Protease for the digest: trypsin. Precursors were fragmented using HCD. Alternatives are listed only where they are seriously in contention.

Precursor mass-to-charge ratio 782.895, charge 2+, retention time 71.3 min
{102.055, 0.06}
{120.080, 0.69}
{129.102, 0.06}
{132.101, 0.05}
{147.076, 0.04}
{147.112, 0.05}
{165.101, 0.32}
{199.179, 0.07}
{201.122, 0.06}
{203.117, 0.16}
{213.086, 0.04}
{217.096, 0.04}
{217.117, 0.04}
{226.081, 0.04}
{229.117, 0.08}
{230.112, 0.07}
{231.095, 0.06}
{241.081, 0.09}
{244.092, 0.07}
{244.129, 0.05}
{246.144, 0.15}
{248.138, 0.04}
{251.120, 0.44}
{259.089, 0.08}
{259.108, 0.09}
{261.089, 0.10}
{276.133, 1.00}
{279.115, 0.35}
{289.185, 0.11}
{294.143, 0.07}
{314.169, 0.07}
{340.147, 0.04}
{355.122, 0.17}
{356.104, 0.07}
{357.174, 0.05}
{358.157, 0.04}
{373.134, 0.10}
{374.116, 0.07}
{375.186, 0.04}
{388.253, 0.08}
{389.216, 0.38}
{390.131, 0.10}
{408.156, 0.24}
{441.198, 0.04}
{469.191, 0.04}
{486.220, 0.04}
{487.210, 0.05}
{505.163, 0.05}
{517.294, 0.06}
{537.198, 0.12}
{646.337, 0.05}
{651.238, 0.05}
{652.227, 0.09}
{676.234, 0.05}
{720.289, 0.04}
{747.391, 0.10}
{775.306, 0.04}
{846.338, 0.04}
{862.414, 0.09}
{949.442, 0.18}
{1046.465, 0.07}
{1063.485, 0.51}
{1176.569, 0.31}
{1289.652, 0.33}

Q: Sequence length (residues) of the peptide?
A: Its length is 14 residues.

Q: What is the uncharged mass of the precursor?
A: Multiplying (m/z − 1.00728) by 2 gives a neutral mass of 1563.775 Da.

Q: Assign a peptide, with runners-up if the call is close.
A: FQLINSDTEEVAAK
Confidence in the match: 0.99
Close rivals: n/a

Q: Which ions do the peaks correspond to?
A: 102.055 -> immonium E | 120.080 -> immonium F | 129.102 -> y1-H2O | 147.112 -> y1 | 201.122 -> y2-NH3 | 213.086 -> internal TE-H2O | 229.117 -> internal EV | 231.095 -> internal TE | 241.081 -> internal EE-H2O | 248.138 -> a2 | 259.089 -> internal EE | 259.108 -> b2-NH3 | 276.133 -> b2 | 289.185 -> y3 | 340.147 -> internal EEV-H2O | 358.157 -> internal EEV | 388.253 -> y4 | 389.216 -> b3 | 517.294 -> y5 | 646.337 -> y6 | 747.391 -> y7 | 862.414 -> y8 | 949.442 -> y9 | 1046.465 -> y10-NH3 | 1063.485 -> y10 | 1176.569 -> y11 | 1289.652 -> y12

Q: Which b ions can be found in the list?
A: b2 and b3.

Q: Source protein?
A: Acetate kinase (ackA, A0ABX6J233), residues 15 to 28.